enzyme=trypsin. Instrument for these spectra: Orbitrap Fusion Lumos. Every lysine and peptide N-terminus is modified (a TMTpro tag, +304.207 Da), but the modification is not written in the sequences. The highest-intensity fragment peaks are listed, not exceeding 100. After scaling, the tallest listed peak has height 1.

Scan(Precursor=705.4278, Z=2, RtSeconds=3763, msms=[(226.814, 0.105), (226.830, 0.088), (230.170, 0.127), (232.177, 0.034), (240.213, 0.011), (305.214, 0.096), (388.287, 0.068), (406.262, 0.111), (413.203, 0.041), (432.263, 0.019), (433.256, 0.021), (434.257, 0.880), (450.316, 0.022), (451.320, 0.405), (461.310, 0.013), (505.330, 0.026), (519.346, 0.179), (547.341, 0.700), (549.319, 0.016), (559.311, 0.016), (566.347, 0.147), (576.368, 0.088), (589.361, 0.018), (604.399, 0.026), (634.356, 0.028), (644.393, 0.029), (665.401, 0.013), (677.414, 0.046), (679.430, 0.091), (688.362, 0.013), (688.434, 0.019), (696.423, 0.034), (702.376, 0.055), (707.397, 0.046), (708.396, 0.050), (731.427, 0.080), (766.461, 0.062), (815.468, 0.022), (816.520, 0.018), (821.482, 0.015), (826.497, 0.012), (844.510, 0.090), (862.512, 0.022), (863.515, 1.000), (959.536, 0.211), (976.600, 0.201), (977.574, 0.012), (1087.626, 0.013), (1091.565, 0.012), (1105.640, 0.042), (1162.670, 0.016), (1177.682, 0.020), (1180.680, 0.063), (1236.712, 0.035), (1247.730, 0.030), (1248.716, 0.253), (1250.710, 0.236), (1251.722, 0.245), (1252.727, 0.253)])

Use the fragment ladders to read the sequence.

Neutral precursor mass: 1408.841 Da, from m/z 705.4278 at charge 2+.

The y series is read from the C-terminus and starts from water plus a proton (19.018):
y1 451.320: +432.302 = K(+304.21)
y2 566.347: +115.027 = D
y3 679.430: +113.083 = L/I
y4 766.461: +87.031 = S
y5 863.515: +97.054 = P
y6 976.600: +113.085 = L/I
The last y ion falls 433.25 short of MH+, which corresponds to E with the terminal +304.21

From the N-terminus, the b series, with one proton (1.007) as its origin:
b1 434.257: +433.250 = E with the terminal +304.21
b2 547.341: +113.084 = L/I
b3 644.393: +97.052 = P
b4 731.427: +87.034 = S
b5 844.510: +113.083 = L/I
b6 959.536: +115.026 = D
MH+ less water exceeds the last b ion by 432.30, corresponding to K(+304.21)

Peptide matched to the spectrum: EIPSLDK, computed mass 1408.842 Da. Caveat: nothing in these steps tells L from I.

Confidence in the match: 0.99
Assigned peaks:
- y1, 451.320
- y2, 566.347
- y3, 679.430
- y4, 766.461
- y5, 863.515
- y5++, 432.263
- y6, 976.600
- b1, 434.257
- b2, 547.341
- b3, 644.393
- b4, 731.427
- b5, 844.510
- b6, 959.536
- y2-NH3, 549.319
- b5-H2O, 826.497
- a1, 406.262
- a2, 519.346
- a5, 816.520
- p-H2O++, 696.423
- int. PSLD, 413.203
- whole tag, 305.214